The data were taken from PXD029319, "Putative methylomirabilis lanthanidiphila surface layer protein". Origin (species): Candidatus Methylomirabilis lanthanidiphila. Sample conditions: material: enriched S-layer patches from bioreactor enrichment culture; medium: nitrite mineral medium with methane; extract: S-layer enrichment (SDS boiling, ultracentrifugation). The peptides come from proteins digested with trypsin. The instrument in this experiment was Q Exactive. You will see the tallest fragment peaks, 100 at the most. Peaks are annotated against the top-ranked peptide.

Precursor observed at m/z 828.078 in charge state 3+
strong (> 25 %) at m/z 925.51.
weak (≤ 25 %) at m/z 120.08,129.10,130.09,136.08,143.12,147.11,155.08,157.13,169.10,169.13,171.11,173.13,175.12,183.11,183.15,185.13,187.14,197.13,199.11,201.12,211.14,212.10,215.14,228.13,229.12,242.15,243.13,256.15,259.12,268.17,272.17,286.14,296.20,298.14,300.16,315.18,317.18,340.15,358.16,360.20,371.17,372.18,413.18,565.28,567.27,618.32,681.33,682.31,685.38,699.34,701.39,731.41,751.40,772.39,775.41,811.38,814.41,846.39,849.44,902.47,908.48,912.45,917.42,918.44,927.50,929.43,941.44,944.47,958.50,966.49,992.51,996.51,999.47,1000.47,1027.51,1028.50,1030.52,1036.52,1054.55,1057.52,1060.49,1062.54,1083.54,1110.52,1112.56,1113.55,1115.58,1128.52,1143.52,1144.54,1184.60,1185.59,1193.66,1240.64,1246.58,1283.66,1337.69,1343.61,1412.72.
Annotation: 175.12 = y1, 268.17 = internal-PIG, 300.16 = internal-VAE, 413.18 = internal-PWE, 618.32 = y6, 681.33 = b7-H2O, 682.31 = b7-NH3, 699.34 = b7, 731.41 = y7, 908.48 = y9-NH3, 925.51 = y9, 1054.55 = y10, 1240.64 = y11, 1337.69 = y12
Leading candidate: STEGPNIGQNFPWEPPIGSVAER
Match confidence: 90%
Modifications: none | Chemical formula: C110H164N30O36 | Matched intensity: 28% | Bonds covered: 8 of 22 | Precursor neutral mass: 2481.212 Da | Residues whose order the peaks leave open: S1-I7, G8-F11, G18-E22